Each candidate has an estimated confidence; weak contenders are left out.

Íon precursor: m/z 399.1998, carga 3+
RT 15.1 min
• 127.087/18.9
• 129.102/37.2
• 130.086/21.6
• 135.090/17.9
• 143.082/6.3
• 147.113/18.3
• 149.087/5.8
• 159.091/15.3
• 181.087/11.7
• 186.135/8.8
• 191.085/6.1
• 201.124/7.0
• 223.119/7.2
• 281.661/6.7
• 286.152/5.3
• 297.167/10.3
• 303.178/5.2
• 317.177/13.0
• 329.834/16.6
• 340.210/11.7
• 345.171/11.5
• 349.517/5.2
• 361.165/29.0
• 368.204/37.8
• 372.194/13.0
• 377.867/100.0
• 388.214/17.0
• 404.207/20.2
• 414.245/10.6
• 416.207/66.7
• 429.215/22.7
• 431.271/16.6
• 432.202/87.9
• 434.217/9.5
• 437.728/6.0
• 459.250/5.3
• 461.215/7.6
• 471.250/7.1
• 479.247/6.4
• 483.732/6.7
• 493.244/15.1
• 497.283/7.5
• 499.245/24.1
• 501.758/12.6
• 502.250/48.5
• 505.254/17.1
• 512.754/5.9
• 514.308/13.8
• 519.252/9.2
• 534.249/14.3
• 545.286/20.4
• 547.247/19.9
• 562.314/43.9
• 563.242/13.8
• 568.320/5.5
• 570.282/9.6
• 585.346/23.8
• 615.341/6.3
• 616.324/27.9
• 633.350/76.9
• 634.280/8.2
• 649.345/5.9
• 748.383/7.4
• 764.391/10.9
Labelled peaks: {"y1": 147.113, "y3": 431.271, "y4": 562.314, "y4(2+)": 281.661, "y5": 633.350, "y5(2+)": 317.177, "y6": 764.391, "b2": 361.165, "b2(2+)": 181.087, "b3": 432.202, "b4": 563.242, "b5": 634.280, "b7(2+)": 461.215, "y1-H2O": 129.102, "y1-NH3": 130.086, "y3-NH3": 414.245, "y4-NH3": 545.286, "y5-NH3": 616.324, "b2-CH4SO": 297.167, "b3-CH4SO": 368.204, "b4-CH4SO": 499.245, "b5-CH4SO": 570.282, "a1": 186.135, "a3": 404.207, "p-CH4SO(3+)": 377.867, "int MRQ": 416.207}
Plausible peptides:
1. (+57.02)-RM(+15.99)AMAMRQK, 0.80
2. (+57.02)-RMAM(+15.99)AMRQK, 0.05
Too few site-determining ions to place the modification firmly.
Measured neutral mass: 1194.578 Da

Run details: Digestion enzyme: trypsin. The spectra come from Orbitrap Exploris 480, and fragmentation was by HCD.